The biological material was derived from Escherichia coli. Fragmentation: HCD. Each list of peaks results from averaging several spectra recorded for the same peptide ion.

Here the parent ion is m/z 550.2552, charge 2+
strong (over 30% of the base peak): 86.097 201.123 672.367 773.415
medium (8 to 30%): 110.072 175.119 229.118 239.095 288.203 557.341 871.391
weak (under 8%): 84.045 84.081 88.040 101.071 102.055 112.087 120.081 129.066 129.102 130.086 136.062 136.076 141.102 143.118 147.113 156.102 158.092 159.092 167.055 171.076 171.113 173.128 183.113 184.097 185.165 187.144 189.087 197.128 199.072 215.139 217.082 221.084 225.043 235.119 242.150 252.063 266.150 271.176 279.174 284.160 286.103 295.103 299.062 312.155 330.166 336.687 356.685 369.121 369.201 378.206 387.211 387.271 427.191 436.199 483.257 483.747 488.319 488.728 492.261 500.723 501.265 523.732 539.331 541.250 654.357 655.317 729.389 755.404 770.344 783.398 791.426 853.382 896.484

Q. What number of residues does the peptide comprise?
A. Residue count: 9.

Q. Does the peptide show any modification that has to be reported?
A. Affirmative: phosphorylation on S5.

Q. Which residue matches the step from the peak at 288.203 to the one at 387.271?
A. Observed difference: 99.068. Matching residue: valine (V). Residue mass: 99.068.

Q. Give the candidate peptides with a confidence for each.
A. DLTDS[Phospho]TVLR
Certainty: 98%

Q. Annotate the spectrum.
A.
86.10 → Imm-L/I
88.04 → a1
112.09 → Imm-R-NH3
158.09 → y1-NH3
175.12 → y1
187.14 → int. LT-CO
189.09 → int. TD-CO
197.13 → int. LT-H2O
199.07 → int. TD-H2O
201.12 → a2
215.14 → int. LT
217.08 → int. TD
229.12 → b2
271.18 → y2-NH3
279.17 → y5-H3PO4^2+
288.20 → y2
312.16 → b3-H2O
330.17 → b3
336.69 → y6-H3PO4^2+
387.21 → y7-H3PO4^2+
387.27 → y3
436.20 → y7^2+
488.32 → y4
501.27 → p-H3PO4^2+
541.25 → p-H2O^2+
557.34 → y5-H3PO4
655.32 → y5
672.37 → y6-H3PO4
770.34 → y6
773.42 → y7-H3PO4
853.38 → y7-H2O
871.39 → y7